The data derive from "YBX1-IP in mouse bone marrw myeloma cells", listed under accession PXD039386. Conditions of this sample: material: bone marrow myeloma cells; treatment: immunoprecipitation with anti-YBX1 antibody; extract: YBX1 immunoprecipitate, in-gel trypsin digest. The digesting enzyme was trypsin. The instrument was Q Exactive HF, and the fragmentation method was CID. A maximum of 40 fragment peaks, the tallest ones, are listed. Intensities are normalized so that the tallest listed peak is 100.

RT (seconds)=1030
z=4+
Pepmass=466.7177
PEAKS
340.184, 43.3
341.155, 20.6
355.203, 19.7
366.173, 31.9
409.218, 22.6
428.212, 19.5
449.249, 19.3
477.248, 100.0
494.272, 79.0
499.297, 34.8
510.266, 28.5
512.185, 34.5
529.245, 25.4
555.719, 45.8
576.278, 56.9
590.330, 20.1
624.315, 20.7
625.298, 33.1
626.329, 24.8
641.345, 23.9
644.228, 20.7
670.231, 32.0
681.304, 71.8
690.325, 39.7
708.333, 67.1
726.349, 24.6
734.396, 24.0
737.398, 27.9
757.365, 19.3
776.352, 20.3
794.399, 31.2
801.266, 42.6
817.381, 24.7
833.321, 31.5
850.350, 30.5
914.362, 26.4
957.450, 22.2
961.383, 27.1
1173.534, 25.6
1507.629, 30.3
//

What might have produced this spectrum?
{"KDLHFLMEC[+57.0215]NHEYK": "firm"}

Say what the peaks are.
477.25 [b(4)-17], 494.27 [b(4)], 576.28 [y(4)], 555.72 [y(8)^2+], 340.18 [b(3)-17], 690.33 [y(5)], 833.32 [y(6)-17], 850.35 [y(6)], 1507.63 [y(11)], 737.40 [b(6)-17], 961.38 [y(7)-18], 641.35 [b(5)], 624.32 [b(5)-17]

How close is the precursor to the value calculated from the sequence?
Using the theoretical m/z of 466.7184, one obtains an error of -1.4 ppm.

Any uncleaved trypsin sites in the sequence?
Number missed: 1, directly after K1.